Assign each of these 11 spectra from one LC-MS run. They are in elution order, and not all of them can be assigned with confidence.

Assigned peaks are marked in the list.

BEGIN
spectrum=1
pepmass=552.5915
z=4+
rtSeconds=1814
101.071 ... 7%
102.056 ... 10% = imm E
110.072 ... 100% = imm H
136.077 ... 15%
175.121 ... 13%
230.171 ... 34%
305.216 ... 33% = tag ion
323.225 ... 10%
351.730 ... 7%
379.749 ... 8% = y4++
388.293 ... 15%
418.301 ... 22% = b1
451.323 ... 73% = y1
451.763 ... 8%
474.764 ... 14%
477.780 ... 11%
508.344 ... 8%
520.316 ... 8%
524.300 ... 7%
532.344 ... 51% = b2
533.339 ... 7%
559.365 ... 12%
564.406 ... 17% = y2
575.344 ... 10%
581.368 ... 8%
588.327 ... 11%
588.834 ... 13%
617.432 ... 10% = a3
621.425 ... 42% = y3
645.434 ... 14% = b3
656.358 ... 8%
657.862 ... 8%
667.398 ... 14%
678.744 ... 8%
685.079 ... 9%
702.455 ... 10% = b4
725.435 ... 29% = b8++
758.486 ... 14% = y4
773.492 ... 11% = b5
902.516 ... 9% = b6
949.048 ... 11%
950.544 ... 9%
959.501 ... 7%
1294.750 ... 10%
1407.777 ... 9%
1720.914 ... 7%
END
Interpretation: [+304.2071]-LNIGAEK[+304.2071]DHGIK[+304.2071]
Assignment confidence: near certain
Lower-ranked matches: n/a
Chemical formula: C80[13C]21H170N20[15N]6O27 | Error: +5.1 ppm | Protein: Sphingosine 1-phosphate receptor 1 (S1pr1, O08530) | Residues: 35-46

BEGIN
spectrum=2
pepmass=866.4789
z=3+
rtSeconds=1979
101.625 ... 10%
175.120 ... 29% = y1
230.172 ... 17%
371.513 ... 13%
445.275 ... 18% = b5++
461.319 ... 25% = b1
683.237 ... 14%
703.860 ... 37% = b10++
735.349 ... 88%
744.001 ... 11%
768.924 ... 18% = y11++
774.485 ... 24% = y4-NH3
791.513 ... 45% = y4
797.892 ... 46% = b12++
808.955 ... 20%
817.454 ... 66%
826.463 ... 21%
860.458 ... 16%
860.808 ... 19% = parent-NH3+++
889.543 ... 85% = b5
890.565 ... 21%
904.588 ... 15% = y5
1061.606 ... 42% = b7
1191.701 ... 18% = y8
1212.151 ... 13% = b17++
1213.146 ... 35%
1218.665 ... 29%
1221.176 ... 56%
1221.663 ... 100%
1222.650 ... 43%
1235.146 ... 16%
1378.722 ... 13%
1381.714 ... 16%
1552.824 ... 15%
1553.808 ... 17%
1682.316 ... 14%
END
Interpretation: [+304.2071]-RVTLDGDSEEMGVIPSK[+304.2071]R
Assignment confidence: very likely
Lower-ranked matches: n/a
Chemical formula: C98[13C]14H191N27[15N]4O36S | Error: +0.3 ppm | Protein: Disks large homolog 2 (Dlg2, Q91XM9) | Residues: 583-600

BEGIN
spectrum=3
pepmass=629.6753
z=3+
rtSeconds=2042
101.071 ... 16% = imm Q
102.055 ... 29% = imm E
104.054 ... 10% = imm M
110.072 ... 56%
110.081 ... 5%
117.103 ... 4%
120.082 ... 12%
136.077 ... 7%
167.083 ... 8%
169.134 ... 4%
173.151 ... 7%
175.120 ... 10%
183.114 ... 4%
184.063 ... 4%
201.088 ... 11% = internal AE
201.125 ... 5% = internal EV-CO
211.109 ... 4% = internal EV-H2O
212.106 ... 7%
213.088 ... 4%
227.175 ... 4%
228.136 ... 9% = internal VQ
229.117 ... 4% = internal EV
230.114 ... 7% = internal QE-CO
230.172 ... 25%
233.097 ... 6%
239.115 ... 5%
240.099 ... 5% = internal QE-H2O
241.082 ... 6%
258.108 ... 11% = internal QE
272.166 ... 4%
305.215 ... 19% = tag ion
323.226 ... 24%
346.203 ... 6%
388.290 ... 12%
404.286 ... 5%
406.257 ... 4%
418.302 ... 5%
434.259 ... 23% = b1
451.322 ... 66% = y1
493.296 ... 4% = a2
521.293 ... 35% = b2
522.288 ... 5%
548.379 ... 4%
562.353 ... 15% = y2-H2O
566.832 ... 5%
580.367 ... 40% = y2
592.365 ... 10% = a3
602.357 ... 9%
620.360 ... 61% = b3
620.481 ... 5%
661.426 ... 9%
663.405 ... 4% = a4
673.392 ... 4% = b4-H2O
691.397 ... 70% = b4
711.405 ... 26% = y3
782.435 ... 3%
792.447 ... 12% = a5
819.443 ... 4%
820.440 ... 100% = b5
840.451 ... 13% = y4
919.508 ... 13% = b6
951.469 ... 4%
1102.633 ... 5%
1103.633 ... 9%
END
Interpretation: [+304.2071]-ESVAEVQEMEK[+304.2071]
Assignment confidence: near certain
Lower-ranked matches: n/a
Chemical formula: C68[13C]14H137N15[15N]4O28S | Error: +4.7 ppm | Protein: IQ motif and SEC7 domain-containing protein 1 (Iqsec1, Q8R0S2) | Residues: 857-867

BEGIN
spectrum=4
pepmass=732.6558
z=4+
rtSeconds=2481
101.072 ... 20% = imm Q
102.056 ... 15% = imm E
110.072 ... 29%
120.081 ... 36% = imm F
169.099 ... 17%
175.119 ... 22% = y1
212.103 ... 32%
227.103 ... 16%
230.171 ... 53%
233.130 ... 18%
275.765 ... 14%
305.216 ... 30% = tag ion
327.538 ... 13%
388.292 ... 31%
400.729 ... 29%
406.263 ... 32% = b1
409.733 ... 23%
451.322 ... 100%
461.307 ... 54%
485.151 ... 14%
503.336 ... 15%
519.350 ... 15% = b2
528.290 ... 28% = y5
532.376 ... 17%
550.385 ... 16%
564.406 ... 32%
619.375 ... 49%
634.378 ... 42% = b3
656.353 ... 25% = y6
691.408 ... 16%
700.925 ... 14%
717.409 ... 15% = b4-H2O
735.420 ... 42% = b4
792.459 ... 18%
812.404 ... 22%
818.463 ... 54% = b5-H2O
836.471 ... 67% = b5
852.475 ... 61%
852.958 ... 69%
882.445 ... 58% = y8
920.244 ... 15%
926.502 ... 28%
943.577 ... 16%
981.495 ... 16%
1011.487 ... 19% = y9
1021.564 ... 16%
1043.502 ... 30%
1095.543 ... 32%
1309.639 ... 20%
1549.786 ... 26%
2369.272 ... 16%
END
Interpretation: [+304.2071]-TLDTTLQFPYK[+304.2071]EPEQPAGQR
Assignment confidence: near certain
Lower-ranked matches: n/a
Chemical formula: C119[13C]14H209N29[15N]4O40 | Error: +8.7 ppm | Protein: Guanine nucleotide exchange factor VAV3 (Vav3, Q9R0C8) | Residues: 757-776

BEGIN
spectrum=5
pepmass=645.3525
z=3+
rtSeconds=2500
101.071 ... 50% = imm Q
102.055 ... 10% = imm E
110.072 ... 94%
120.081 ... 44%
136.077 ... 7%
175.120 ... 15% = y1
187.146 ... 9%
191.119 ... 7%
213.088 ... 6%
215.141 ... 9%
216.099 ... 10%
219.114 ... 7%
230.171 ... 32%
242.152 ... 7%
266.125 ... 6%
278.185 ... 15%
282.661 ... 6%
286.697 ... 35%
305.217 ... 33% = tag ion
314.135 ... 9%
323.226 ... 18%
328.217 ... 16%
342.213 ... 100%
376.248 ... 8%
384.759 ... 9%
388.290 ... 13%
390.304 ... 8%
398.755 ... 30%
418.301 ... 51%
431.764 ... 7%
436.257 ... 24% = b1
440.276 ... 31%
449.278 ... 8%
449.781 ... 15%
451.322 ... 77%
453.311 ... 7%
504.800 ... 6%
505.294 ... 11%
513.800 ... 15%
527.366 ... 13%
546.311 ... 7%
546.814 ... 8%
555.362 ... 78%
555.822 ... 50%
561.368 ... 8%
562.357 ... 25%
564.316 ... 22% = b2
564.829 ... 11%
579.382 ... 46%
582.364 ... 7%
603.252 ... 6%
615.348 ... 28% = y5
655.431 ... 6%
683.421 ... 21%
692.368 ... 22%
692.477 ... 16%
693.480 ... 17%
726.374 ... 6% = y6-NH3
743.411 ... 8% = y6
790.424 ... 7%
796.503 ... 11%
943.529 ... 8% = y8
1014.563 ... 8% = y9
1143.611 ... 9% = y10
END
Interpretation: [+304.2071]-MQQVEASLQPETLR
Assignment confidence: very likely
Lower-ranked matches: n/a
Chemical formula: C76[13C]7H141N21[15N]2O27S | Error: +4.8 ppm

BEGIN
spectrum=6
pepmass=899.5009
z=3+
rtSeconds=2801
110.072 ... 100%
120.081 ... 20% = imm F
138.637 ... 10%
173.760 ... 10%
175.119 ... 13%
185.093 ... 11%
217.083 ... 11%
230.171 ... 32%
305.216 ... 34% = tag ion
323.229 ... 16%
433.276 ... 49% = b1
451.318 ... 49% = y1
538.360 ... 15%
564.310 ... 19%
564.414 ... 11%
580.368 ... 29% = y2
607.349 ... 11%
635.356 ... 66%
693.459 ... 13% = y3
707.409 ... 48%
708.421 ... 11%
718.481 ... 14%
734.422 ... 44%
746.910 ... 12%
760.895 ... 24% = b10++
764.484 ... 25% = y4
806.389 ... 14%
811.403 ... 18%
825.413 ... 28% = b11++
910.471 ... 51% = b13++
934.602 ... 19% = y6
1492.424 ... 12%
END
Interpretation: [+304.2071]-QQDREPVFSEELGLAIEK[+304.2071]
Assignment confidence: near certain
Lower-ranked matches: n/a
Chemical formula: C107[13C]14H196N26[15N]4O38 | Error: +4.8 ppm | Protein: BBSome complex member BBS5 (Bbs5, Q9CZQ9) | Residues: 309-326

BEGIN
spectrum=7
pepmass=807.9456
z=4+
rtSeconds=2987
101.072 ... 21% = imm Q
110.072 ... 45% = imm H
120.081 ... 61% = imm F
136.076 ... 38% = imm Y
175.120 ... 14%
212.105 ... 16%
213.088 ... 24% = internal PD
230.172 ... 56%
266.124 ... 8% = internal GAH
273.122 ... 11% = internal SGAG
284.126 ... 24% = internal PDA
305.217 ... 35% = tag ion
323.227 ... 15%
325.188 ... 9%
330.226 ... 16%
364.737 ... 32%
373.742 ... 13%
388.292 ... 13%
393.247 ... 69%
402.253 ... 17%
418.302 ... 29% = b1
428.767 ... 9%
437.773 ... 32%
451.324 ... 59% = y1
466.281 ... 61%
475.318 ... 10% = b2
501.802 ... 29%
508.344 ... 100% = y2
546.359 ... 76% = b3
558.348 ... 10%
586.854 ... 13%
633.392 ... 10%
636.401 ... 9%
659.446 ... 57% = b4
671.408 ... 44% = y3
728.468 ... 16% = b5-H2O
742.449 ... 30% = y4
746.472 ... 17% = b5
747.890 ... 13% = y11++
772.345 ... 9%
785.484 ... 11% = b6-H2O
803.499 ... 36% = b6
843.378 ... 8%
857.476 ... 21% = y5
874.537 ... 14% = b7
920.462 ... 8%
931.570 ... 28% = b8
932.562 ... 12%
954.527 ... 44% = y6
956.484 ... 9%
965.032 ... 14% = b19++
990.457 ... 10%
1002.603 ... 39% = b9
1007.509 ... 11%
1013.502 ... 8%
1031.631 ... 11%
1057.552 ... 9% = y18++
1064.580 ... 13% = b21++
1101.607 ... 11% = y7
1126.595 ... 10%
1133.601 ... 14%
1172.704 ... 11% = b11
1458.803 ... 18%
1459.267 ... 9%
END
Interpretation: [+304.2071]-LGALSGAGALGLASYGAHGAQFPDAYGK[+304.2071]
Assignment confidence: very likely
Lower-ranked matches: n/a
Chemical formula: C134[13C]14H228N34[15N]4O42 | Error: +9.5 ppm | Protein: Transmembrane protein 256 (Tmem256, Q5F285) | Residues: 11-38

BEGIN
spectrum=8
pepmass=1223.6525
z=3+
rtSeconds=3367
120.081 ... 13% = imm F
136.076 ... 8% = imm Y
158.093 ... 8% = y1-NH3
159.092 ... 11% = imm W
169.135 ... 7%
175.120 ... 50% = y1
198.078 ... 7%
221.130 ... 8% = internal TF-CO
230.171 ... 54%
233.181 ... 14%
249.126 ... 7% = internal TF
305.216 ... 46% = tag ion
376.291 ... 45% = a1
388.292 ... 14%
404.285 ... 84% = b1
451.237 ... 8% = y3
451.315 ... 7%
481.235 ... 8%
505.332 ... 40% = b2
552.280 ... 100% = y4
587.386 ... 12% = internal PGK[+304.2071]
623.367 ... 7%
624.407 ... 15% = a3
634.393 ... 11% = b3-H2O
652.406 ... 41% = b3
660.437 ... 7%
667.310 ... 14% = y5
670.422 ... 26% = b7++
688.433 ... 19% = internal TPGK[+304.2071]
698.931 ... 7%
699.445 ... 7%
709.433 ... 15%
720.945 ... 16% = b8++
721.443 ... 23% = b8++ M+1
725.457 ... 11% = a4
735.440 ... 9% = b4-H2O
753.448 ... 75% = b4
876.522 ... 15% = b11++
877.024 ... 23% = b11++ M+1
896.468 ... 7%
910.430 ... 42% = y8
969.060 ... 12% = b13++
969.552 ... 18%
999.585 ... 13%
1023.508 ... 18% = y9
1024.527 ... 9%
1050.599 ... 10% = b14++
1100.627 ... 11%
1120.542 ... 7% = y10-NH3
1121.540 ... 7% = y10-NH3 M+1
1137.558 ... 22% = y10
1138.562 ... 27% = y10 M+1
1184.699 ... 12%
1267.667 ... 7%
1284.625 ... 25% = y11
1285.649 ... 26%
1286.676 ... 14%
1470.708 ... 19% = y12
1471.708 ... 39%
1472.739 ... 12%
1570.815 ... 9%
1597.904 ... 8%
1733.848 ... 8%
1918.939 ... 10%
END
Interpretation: [+304.2071]-VTFTPGK[+304.2071]TPVDGQYVWFNIGSVDTFER
Assignment confidence: near certain
Lower-ranked matches: n/a
Chemical formula: C158[13C]14H256N36[15N]4O48 | Error: +5.0 ppm | Protein: Mitochondrial inner membrane m-AAA protease component AFG3L2 (Afg3l2, Q8JZQ2) | Residues: 197-223

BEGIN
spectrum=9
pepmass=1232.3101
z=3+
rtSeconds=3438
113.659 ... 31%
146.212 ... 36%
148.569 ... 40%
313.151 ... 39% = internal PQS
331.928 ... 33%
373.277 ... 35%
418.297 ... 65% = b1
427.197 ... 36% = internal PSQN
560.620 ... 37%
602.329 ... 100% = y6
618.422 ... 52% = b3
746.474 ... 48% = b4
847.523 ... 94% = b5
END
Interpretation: [+304.2071]-IVTQTPQSPSQNMFTINSETGDIVTVAAGLDR
Assignment confidence: toss-up
Lower-ranked matches: n/a

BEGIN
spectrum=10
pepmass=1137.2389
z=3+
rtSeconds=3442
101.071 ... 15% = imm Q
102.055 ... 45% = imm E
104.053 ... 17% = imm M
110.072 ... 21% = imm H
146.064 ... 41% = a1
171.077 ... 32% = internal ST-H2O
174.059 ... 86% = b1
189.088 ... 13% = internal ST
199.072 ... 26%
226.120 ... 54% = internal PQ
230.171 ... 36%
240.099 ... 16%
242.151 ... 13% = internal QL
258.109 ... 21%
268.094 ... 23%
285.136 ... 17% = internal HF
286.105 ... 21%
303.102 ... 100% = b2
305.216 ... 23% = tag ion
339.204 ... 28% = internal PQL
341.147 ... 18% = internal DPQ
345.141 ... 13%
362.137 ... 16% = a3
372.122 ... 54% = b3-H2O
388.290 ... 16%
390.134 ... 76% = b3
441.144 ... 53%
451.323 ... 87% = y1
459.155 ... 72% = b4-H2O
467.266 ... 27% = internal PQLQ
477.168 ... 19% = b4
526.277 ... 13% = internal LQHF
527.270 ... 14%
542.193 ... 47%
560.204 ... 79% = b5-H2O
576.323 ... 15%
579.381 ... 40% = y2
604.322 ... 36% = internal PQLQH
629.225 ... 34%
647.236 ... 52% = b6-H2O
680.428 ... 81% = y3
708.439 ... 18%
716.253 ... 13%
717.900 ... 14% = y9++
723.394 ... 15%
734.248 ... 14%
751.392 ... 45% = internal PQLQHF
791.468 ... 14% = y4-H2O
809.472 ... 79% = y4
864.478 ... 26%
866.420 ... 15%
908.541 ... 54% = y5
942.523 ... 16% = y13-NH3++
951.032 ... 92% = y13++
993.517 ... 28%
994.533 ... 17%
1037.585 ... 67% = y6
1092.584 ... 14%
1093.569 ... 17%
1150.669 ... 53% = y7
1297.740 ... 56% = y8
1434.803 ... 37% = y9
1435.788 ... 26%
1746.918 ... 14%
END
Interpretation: [+42.0106]-MESSTSSSGSALGAVDPQLQHFIEVETQK[+304.2071]
Assignment confidence: near certain
Lower-ranked matches: n/a
Chemical formula: C139[13C]7H234N36[15N]2O53S | Error: +7.9 ppm | Protein: Mitochondrial import inner membrane translocase subunit Tim8 A (Timm8a1, Q9WVA2) | Residues: 1-29

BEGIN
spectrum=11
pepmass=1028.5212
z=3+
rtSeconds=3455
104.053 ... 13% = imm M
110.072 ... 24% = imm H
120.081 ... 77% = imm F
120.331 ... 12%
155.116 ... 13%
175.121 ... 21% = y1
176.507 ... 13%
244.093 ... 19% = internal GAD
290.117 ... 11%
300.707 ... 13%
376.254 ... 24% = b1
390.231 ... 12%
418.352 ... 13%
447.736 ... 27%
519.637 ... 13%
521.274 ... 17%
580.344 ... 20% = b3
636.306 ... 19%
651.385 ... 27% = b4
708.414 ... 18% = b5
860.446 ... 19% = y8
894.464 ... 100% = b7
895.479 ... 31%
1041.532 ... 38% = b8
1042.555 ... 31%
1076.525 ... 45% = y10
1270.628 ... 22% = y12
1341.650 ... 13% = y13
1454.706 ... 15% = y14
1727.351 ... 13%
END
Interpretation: [+304.2071]-AFGAGADFVMLGGMLAGHSESGGELIER
Assignment confidence: very likely
Lower-ranked matches: n/a
Chemical formula: C128[13C]7H212N34[15N]2O42S2 | Error: +7.8 ppm | Protein: GMP reductase 2 (Gmpr2, Q99L27) | Residues: 231-258

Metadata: The sample comes from Mus musculus. The sample: material: medial prefrontal cortex. The digesting enzyme was trypsin. MS/MS acquired on Orbitrap Fusion Lumos.